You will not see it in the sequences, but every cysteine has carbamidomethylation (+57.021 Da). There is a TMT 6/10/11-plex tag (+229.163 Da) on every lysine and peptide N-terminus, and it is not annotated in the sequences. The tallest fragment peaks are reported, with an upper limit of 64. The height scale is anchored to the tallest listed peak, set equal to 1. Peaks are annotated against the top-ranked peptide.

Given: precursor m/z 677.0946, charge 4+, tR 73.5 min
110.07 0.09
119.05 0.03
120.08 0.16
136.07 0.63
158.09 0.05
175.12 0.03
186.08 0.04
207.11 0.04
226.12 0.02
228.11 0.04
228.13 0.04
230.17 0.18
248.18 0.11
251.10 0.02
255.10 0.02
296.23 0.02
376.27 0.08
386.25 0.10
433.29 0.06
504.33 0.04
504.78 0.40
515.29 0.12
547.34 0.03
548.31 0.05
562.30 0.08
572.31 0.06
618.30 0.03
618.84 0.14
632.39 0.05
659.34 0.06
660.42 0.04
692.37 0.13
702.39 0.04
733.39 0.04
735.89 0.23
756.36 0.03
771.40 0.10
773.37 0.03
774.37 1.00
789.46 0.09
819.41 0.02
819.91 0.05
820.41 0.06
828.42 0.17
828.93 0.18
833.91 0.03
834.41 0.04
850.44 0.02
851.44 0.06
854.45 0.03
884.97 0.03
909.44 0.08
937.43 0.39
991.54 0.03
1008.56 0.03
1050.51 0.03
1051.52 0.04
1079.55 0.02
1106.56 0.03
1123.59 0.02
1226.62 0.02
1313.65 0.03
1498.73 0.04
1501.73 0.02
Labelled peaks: 376.27 y1 +K, 504.33 y2 +Q, 632.39 y3 +Q, 1008.56 y6 +GYR, 504.78 y6^2, 1123.59 y7 +D, 562.30 y7^2, 618.84 y8^2 +I, 692.37 y9^2 +F, 735.89 y10^2 +S, 771.40 y11^2 +A, 828.42 y12^2 +N, 884.97 y13^2 +I, 386.25 b2 +GV, 515.29 b3 +E, 572.31 b4 +G, 659.34 b5 +S, 774.37 b6 +D, 937.43 b7 +Y, 1050.51 b8 +I, 991.54 y6-17, 1106.56 y7-17, 819.41 y12-18^2, 819.91 y12-17^2, 756.36 b6-18, 909.44 a7, 158.09 int(NA-28), 186.08 int(NA), 228.13 int(IN), 120.08 imm. F, 136.07 imm. Y, 230.17 tag ion, 820.41 y12-17^2 isotope, 828.93 y12^2 isotope, 1051.52 b8 isotope
Sequences that fit:
  GVEGSDYINASFIDGYRQQK (tentative)
  GVEGSDYINASFLDGYRQQK (tentative)
I/L variants: identical fragment masses.

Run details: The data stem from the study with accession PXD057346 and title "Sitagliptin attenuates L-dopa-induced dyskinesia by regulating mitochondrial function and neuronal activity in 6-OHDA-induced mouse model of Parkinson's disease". Sample: Mus musculus. Sample conditions: run type: fraction series; material: striatum; mixed conditions: vehicle + L-dopa and sitagliptin + L-dopa; fraction: fraction 03. The peptides result from digestion with trypsin. Fragment spectra were generated by HCD and measured on Orbitrap Exploris 240.